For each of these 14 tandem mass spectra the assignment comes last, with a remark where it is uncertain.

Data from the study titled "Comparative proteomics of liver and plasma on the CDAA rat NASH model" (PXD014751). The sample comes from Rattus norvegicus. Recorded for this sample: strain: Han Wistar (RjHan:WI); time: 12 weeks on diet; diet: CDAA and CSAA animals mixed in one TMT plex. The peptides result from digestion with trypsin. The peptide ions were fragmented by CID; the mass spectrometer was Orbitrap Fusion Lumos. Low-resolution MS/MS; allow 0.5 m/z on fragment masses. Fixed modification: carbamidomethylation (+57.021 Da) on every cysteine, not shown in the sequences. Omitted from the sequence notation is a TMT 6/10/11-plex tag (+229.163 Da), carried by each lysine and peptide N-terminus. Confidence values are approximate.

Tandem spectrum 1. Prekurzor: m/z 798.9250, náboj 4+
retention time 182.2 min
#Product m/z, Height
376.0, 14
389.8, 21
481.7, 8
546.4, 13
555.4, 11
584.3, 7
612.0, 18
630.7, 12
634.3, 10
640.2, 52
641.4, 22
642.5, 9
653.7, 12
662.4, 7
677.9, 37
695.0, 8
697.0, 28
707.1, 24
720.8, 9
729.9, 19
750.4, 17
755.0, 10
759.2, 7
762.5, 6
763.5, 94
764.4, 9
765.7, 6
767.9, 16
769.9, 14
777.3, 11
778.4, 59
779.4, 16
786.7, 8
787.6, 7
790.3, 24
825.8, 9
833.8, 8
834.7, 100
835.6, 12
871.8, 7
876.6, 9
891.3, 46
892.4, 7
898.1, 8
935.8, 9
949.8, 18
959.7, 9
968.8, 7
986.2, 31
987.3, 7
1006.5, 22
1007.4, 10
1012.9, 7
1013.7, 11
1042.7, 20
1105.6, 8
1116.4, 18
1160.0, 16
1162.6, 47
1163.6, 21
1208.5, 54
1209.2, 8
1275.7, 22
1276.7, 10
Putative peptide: ALLGGHPSFLTTQDIHLGVNESLTDTAR
Confidence: 0.99
Modifications: only the fixed ones | Calculated mass: 3191.6778 Da | Precursor error: -2.2 ppm | Share of listed intensity explained: 71% | Bond coverage: 15 of 27 | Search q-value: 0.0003 | Protein match: Ornithine transcarbamylase, mitochondrial (Otc, P00481) | Organism: Rattus norvegicus
Annotation:
- 834.7: b14++
- 763.5: y7 or y14++
- 778.4: b6
- 1208.5: y22++
- 640.2: b16+++
- 1162.6: y11
- 891.3: b15++
- 677.9: b17+++
- 986.2: y18++
- 697.0: b18+++
- 707.1: y13++
- 1006.5: y9
- 1275.7: y12
- 1163.6: y11 M+1
- 389.8: b6++
- 1042.7: y19++
- 949.8: b25+++
- 612.0: b10++
- 1116.4: y20++
- 779.4: b6 M+1
- 1160.0: y21++
- 546.4: y5-NH3 or b9-H2O++
- 555.4: b9++
- 777.3: b13++
- 1007.4: y9 M+1
- 935.8: y17++
- 959.7: b16++
- 1105.6: y10
- 481.7: b8++
- 584.3: b4
- 662.4: b11++

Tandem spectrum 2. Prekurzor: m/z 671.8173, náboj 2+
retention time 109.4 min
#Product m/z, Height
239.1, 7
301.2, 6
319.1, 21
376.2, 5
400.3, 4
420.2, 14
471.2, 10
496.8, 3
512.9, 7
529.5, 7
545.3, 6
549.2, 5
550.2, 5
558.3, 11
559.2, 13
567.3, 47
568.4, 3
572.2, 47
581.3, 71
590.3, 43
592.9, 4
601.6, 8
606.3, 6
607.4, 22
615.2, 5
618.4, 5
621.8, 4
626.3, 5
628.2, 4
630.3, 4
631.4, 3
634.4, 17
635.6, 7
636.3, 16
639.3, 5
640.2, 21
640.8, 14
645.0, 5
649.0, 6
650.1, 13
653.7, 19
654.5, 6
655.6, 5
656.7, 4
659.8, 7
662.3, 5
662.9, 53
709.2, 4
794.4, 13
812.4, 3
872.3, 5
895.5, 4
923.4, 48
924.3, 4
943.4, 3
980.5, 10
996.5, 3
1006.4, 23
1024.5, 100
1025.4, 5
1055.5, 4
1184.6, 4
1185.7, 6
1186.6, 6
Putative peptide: GLAYCETHY
Confidence: 0.99
Modifications: only the fixed ones | Calculated mass: 1341.6226 Da | Precursor error: -1.9 ppm | Share of listed intensity explained: 48% | Bond coverage: 7 of 8 | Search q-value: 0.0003
Annotation:
- 1024.5: b7
- 581.3: b8++
- 662.9: p-H2O++
- 923.4: b6
- 1006.4: b7-H2O
- 319.1: y2
- 634.4: b4
- 420.2: y3
- 794.4: b5
- 471.2: b3
- 301.2: y2-H2O
- 1025.4: b7 M+1
- 549.2: y4
- 872.3: y6
- 895.5: a6
- 924.3: b6 M+1
- 709.2: y5
- 400.3: b2
- 943.4: y7
- 996.5: a7

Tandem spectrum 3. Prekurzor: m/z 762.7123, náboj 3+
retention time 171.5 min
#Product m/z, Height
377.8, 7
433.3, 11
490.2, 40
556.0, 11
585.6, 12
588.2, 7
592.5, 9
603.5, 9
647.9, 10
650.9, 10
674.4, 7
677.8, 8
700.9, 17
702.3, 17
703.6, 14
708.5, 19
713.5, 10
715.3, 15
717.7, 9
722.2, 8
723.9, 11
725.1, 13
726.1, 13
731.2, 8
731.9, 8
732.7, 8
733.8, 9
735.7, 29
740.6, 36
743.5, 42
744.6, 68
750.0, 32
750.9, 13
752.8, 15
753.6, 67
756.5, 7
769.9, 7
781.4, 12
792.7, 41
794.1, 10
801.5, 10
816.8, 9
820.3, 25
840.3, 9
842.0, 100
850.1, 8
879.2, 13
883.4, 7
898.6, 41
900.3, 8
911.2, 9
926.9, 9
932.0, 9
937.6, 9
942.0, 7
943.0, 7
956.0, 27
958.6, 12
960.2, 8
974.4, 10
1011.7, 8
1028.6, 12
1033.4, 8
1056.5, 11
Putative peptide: SSLSYEDVDCVVVIGGNSR as its M+1 isotope
Confidence: 0.90
Modifications: only the fixed ones | Calculated mass: 2284.1208 Da | Share of listed intensity explained: 17% | Bond coverage: 6 of 18 | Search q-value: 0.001 | Protein match: Macrophage mannose receptor 1 (Mrc1, D3ZD31) | Organism: Rattus norvegicus
Annotation:
- 898.6: b14++
- 792.7: b12++
- 490.2: y5
- 702.3: y7
- 433.3: y4
- 801.5: y8
- 1011.7: b7
- 756.5: p-H2O+++
- 588.2: y11++

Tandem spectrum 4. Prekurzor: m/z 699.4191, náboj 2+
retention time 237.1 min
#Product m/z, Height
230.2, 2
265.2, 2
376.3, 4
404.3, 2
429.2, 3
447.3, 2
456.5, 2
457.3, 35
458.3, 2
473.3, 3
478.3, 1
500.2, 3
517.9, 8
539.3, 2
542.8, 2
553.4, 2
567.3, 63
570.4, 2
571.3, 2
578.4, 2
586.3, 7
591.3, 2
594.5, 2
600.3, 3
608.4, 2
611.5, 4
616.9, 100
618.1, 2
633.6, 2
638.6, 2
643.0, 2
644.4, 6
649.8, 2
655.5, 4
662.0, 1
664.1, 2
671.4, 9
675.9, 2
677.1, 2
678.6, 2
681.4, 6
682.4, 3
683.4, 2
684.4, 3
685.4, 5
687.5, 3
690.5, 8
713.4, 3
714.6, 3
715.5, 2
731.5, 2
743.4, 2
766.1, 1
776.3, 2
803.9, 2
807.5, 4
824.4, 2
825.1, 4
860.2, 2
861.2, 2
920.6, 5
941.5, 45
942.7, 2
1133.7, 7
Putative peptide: AGVPPGVINVVF
Confidence: 0.85
Alternative assignments: anything else (0.15)
Modifications: only the fixed ones | Calculated mass: 1396.8281 Da | Precursor error: -3.2 ppm | Share of listed intensity explained: 28% | Bond coverage: 5 of 11 | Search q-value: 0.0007
Annotation:
- 941.5: y9
- 457.3: b3
- 517.9: b9++
- 1133.7: b10
- 920.6: b8
- 807.5: b7
- 429.2: a3
- 458.3: b3 M+1
- 591.3: y5
- 265.2: y2
- 942.7: y9 M+1
- 478.3: y4

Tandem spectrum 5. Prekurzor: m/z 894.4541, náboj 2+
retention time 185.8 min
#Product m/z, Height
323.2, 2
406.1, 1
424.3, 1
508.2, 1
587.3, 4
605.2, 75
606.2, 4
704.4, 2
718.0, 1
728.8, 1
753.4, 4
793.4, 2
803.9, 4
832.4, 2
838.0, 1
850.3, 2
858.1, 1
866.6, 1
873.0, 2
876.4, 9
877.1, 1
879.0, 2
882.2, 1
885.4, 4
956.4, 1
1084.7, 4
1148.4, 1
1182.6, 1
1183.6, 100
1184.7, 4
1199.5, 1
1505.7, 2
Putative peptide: LYTEGYQVPPGATY
Confidence: 0.90
Modifications: only the fixed ones | Calculated mass: 1786.8981 Da | Precursor error: -2.5 ppm | Share of listed intensity explained: 83% | Bond coverage: 4 of 13 | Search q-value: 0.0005 | Protein match: NADH dehydrogenase [ubiquinone] iron-sulfur protein 2, mitochondrial (Ndufs2, Q641Y2) | Organism: Rattus norvegicus
Annotation:
- 1183.6: b8
- 605.2: y6
- 587.3: y6-H2O
- 885.4: p-H2O++
- 1184.7: b8 M+1
- 1084.7: b7
- 606.2: y6 M+1
- 704.4: y7
- 1505.7: b12
- 793.4: b5

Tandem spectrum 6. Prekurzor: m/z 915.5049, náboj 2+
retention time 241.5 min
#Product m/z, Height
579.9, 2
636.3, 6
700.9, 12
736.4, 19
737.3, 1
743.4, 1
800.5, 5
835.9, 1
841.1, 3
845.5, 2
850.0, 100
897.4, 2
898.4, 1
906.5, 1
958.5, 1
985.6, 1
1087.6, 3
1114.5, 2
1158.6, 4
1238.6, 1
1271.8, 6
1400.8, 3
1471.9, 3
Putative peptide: ISASGAELEALEAQVL
Confidence: 0.90
Modifications: only the fixed ones | Calculated mass: 1828.9985 Da | Precursor error: -1.8 ppm | Share of listed intensity explained: 18% | Bond coverage: 6 of 15 | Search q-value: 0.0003 | Protein match: Inter alpha-trypsin inhibitor, heavy chain 4 (Itih4, F7EYF5) | Organism: Rattus norvegicus
Annotation:
- 700.9: b12++ or y14++
- 1271.8: b11
- 1158.6: b10
- 1087.6: b9
- 1471.9: b13
- 845.5: b7
- 958.5: b8
- 985.6: y9

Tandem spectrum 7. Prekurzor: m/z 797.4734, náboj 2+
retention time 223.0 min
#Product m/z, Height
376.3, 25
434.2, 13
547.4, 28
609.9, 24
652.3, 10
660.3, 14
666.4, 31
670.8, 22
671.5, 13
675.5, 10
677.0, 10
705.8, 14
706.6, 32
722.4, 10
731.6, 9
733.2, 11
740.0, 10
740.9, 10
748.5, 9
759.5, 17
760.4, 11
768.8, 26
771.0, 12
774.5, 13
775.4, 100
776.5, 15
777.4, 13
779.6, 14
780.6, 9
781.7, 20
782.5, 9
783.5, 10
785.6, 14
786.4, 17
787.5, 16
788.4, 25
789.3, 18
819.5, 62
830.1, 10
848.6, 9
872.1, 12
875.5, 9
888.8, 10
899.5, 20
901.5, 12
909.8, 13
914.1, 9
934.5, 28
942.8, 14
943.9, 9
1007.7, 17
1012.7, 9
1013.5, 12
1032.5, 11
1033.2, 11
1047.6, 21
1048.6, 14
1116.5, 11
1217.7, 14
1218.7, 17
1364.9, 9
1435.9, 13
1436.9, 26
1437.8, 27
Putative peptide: FGLLDICGLK
Confidence: 0.99
Modifications: only the fixed ones | Calculated mass: 1592.9366 Da | Precursor error: -2.7 ppm | Share of listed intensity explained: 36% | Bond coverage: 7 of 9 | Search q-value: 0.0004
Annotation:
- 775.4: b5
- 819.5: y5
- 706.6: y4
- 934.5: y6
- 547.4: b3
- 788.4: p-H2O++
- 376.3: y1
- 1047.6: y7
- 1218.7: b9
- 776.5: b5 M+1
- 1217.7: y9
- 660.3: b4
- 434.2: b2

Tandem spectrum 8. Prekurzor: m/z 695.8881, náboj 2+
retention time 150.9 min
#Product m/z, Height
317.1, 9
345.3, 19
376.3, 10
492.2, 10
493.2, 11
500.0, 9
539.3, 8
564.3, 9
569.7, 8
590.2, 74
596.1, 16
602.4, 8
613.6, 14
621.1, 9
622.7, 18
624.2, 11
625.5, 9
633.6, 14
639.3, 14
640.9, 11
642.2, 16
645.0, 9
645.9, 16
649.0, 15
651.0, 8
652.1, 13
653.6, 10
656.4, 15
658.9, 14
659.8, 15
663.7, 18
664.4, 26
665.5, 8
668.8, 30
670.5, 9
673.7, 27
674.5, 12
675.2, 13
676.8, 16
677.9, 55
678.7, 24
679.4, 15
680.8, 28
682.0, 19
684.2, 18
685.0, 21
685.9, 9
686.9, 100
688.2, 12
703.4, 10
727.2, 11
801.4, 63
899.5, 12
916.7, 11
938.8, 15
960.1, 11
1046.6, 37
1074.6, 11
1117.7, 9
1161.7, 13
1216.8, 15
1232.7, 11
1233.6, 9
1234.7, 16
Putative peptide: SSADILTEIGR
Confidence: 0.99
Modifications: only the fixed ones | Calculated mass: 1389.7666 Da | Precursor error: -3.6 ppm | Share of listed intensity explained: 32% | Bond coverage: 5 of 10 | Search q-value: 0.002 | Protein match: Voltage-gated monoatomic cation channel TMEM109 (Tmem109, Q6AYQ4) | Organism: Rattus norvegicus
Annotation:
- 686.9: p-H2O++
- 590.2: b4
- 801.4: y7
- 1046.6: b8
- 345.3: y3
- 1216.8: b10
- 899.5: b7-H2O
- 1074.6: y10
- 376.3: a2
- 703.4: b5
- 317.1: b1

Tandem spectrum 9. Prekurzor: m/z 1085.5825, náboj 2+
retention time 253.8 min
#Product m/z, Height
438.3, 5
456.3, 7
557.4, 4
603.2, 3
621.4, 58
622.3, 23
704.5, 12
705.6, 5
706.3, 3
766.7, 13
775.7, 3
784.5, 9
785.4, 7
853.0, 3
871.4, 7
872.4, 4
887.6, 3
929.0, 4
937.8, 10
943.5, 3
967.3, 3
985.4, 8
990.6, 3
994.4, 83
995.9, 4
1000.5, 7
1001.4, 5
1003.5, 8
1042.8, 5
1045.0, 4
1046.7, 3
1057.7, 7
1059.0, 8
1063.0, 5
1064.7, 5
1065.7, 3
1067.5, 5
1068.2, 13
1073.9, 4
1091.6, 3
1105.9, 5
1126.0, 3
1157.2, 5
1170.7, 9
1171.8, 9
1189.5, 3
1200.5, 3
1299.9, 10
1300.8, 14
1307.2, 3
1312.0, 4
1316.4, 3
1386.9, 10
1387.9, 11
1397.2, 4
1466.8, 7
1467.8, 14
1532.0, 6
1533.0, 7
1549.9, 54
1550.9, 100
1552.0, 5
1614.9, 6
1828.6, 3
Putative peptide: ILTFPQQLESYPGSTLF
Confidence: 0.99
Modifications: only the fixed ones | Calculated mass: 2169.1561 Da | Precursor error: -2.6 ppm | Share of listed intensity explained: 40% | Bond coverage: 8 of 16 | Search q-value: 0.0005
Annotation:
- 621.4: y6
- 1549.9: b11
- 622.3: y6 M+1
- 704.5: b4
- 1387.9: b10 M+1
- 1299.9: b9
- 1386.9: b10
- 1170.7: b8
- 784.5: y7
- 1533.0: b11-NH3
- 1000.5: y9
- 1466.8: y13
- 456.3: b2
- 871.4: y8
- 1057.7: b7
- 1532.0: b11-H2O
- 705.6: b4 M+1
- 1001.4: y9 M+1
- 438.3: b2-H2O
- 872.4: y8 M+1
- 557.4: b3

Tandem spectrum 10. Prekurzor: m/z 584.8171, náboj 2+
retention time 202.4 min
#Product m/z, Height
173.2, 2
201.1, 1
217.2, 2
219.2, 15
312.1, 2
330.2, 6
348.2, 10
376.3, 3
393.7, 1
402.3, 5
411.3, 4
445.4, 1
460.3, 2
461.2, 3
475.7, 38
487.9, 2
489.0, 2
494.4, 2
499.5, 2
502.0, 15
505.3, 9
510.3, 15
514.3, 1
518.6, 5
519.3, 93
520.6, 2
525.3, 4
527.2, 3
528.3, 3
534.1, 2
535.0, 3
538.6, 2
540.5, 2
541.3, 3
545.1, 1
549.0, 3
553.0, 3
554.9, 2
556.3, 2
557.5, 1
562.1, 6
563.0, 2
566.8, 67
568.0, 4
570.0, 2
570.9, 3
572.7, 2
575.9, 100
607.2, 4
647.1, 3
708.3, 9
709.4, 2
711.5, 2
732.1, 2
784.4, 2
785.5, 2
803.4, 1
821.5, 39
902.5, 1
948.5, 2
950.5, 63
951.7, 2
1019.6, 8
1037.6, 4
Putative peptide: TEFTIESL
Confidence: 0.99
Modifications: only the fixed ones | Calculated mass: 1167.6226 Da | Precursor error: -2.5 ppm | Share of listed intensity explained: 44% | Bond coverage: 5 of 7 | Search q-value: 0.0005
Annotation:
- 575.9: p-H2O++
- 950.5: b6
- 821.5: b5
- 219.2: y2
- 348.2: y3
- 708.3: b4
- 1019.6: b7-H2O
- 330.2: y3-H2O
- 1037.6: b7
- 607.2: b3
- 461.2: y4
- 709.4: b4 M+1
- 951.7: b6 M+1

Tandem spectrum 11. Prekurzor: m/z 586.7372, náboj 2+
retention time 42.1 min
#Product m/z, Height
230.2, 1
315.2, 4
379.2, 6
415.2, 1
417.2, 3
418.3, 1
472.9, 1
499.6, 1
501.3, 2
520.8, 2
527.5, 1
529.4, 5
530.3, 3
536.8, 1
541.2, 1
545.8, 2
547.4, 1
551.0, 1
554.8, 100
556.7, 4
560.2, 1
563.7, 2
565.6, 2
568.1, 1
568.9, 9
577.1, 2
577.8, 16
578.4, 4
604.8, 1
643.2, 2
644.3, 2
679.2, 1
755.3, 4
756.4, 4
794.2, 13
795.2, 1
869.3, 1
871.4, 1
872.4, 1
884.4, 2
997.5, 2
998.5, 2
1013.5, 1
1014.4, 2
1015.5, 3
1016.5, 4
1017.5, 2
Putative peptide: CCEDGM[Oxidation]R
Confidence: 0.35
Alternative assignments: anything else (0.65)
Annotation:
- 577.8: p-H2O++
- 794.2: b4
- 379.2: y3
- 998.5: b6
- 795.2: b4 M+1

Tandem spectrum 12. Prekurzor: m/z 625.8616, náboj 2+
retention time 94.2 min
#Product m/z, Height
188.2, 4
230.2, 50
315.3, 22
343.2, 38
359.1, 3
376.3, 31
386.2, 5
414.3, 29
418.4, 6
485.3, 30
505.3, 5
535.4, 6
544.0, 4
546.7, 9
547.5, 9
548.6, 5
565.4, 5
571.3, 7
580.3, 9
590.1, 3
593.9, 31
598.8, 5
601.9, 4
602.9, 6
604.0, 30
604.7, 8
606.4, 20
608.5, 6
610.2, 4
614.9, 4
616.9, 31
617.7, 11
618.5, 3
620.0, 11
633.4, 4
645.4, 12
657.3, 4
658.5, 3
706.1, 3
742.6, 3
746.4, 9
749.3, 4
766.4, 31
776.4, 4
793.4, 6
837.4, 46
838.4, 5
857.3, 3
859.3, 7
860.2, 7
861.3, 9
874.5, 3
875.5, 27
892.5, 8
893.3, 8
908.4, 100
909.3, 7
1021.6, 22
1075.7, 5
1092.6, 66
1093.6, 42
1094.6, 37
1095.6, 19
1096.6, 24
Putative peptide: IAACTEK
Confidence: 0.99
Modifications: only the fixed ones | Calculated mass: 1249.7106 Da | Precursor error: -1.6 ppm | Share of listed intensity explained: 46% | Bond coverage: 6 of 6 | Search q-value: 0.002 | Protein match: S-formylglutathione hydrolase (Esd, B0BNE5) | Organism: Rattus norvegicus
Annotation:
- 908.4: y6
- 837.4: y5
- 343.2: b1
- 766.4: y4
- 376.3: y1
- 616.9: p-H2O++
- 485.3: b3
- 414.3: b2
- 875.5: b6
- 315.3: a1
- 606.4: y3
- 645.4: b4
- 746.4: b5
- 909.3: y6 M+1
- 386.2: a2
- 838.4: y5 M+1
- 505.3: y2
- 749.3: y4-NH3
- 857.3: b6-H2O

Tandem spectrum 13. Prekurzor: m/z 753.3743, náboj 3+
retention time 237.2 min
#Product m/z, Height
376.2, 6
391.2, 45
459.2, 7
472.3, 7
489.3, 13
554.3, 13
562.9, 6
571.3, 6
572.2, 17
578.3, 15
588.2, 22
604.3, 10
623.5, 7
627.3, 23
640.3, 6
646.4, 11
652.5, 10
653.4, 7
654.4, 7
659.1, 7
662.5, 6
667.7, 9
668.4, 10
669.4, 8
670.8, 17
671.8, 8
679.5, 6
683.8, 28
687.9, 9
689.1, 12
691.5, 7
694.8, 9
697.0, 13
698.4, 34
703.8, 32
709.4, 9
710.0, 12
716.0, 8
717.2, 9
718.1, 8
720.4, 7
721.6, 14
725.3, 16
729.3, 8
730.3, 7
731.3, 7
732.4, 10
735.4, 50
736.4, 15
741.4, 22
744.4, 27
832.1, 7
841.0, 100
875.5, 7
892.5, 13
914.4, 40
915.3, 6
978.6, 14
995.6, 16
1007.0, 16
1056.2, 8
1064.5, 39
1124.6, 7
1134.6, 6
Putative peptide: NQPEPTVEEIENAFQGNL
Confidence: 0.90
Modifications: only the fixed ones | Calculated mass: 2257.1065 Da | Precursor error: -2.4 ppm | Share of listed intensity explained: 39% | Bond coverage: 10 of 17 | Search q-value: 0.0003 | Protein match: Xanthine dehydrogenase/oxidase (Xdh, P22985) | Organism: Rattus norvegicus
Annotation:
- 841.0: b13++
- 914.4: b14++
- 1064.5: b17++
- 698.4: b4
- 683.8: b10++
- 627.3: b9++
- 1007.0: b16++
- 995.6: b7
- 578.3: y5
- 978.6: b15++ or b7-NH3
- 892.5: y8
- 472.3: b2
- 832.1: b13-H2O++
- 1124.6: b8
- 875.5: y8-NH3
- 1134.6: y10

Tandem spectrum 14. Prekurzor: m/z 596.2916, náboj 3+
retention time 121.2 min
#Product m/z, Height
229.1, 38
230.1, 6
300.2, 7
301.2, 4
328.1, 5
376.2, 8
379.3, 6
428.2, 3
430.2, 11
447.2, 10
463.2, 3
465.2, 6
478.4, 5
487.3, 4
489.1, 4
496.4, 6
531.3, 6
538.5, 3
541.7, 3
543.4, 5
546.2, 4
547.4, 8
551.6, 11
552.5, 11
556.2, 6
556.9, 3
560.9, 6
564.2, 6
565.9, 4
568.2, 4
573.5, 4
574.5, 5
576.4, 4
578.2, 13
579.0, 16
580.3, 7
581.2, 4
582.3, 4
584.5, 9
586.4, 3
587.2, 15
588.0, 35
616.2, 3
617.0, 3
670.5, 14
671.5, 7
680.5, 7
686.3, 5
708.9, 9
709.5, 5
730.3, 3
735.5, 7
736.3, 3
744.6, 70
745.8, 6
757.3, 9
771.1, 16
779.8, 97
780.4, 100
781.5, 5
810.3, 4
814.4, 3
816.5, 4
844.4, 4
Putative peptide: QGAAEASEEEQGAAPL
Confidence: 0.90
Modifications: only the fixed ones | Calculated mass: 1785.8584 Da | Precursor error: -3.0 ppm | Share of listed intensity explained: 37% | Bond coverage: 9 of 15 | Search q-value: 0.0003 | Protein match: Echinoderm microtubule-associated protein-like 4 (Eml4, A0A0G2K2Z0) | Organism: Rattus norvegicus
Annotation:
- 779.8: b14++
- 744.6: b13++
- 229.1: y2
- 771.1: b14-H2O++
- 757.3: b6
- 708.9: b12++
- 300.2: y3
- 556.2: y6
- 686.3: b5
- 844.4: b7
- 814.4: y8
- 428.2: y5